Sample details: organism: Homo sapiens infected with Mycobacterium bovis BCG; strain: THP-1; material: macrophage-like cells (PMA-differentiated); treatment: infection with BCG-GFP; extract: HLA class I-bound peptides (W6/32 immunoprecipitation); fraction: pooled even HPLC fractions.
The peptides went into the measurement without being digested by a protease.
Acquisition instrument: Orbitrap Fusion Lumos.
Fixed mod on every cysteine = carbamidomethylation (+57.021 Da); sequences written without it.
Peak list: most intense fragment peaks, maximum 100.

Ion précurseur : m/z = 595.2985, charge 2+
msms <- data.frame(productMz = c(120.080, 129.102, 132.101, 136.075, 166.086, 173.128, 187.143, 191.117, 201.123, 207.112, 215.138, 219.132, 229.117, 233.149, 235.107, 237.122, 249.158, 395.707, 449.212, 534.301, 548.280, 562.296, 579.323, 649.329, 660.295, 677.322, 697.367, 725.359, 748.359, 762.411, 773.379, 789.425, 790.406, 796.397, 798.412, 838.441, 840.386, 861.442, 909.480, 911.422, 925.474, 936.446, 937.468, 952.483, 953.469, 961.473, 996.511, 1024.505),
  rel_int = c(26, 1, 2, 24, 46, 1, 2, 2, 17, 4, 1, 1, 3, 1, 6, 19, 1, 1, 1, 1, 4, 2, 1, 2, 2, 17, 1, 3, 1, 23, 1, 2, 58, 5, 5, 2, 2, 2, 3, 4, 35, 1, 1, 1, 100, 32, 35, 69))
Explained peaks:
120.080 → imm F
136.075 → imm Y
166.086 → y1+
201.123 → a2+
207.112 → int. YA-CO
229.117 → b2+
235.107 → int. YA
237.122 → y2+
395.707 → b6++
449.212 → int. YRE
548.280 → b4+
562.296 → int. IYRE
649.329 → a5+
660.295 → b5-NH3+
677.322 → b5+
762.411 → a6+
773.379 → b6-NH3+
790.406 → b6+
798.412 → y6+
925.474 → a7+
936.446 → b7-NH3+
953.469 → b7+
961.473 → y7+
996.511 → a8+
1024.505 → b8+
Match: DIYRELYAF (0.99)
Theoretical neutral mass: 1188.5815 Da
Bond coverage: 7 of 8
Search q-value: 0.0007
Protein match: TAF6-like RNA polymerase II p300/CBP-associated factor-associated factor 65 kDa subunit 6L (TAF6L, Q9Y6J9)
Measured neutral mass: 1188.582 Da
Residues whose order the peaks leave open: D1-I2